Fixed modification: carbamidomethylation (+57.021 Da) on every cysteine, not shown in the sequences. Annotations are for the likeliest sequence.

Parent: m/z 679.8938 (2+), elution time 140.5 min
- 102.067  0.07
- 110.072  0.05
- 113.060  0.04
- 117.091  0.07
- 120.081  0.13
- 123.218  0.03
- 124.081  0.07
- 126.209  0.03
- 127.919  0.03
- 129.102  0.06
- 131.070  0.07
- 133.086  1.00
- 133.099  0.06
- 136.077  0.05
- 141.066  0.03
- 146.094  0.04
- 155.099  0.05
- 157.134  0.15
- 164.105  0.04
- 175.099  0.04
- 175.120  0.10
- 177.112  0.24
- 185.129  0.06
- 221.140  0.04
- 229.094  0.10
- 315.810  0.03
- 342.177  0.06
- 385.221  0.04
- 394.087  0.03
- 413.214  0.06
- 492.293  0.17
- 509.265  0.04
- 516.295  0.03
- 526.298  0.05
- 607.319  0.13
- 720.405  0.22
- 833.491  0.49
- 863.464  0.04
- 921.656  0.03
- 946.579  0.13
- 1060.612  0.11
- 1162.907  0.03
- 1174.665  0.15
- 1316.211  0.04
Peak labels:
* 175.120 = y1 +R
* 492.293 = y4 +GFL
* 607.319 = y5 +D
* 720.405 = y6 +L
* 833.491 = y7 +L
* 946.579 = y8 +I
* 1060.612 = y9 +N
* 1174.665 = y10 +N
* 185.129 = b2 +AI
* 413.214 = b4 +NN
* 526.298 = b5 +I
* 509.265 = b5-NH3
* 157.134 = a2
* 385.221 = a4
* 229.094 = int. NN
* 342.177 = int. INN
* 120.081 = F immonium
Possible identities:
1. AINNILLDGFLR | very high, 99%
PTMs: none; Elemental formula: C62H103N17O17; Matched intensity: 48%; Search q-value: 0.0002; Peptide ends: one end was not made by the enzyme

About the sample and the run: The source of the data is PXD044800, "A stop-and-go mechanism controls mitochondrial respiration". Taxon: Saccharomyces cerevisiae. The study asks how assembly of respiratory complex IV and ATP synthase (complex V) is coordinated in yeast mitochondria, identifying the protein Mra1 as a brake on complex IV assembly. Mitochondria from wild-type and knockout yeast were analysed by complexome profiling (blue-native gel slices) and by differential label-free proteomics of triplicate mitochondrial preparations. The sample: material: mitochondria. Protease used: trypsin. Note that the instrument was Orbitrap Exploris 480.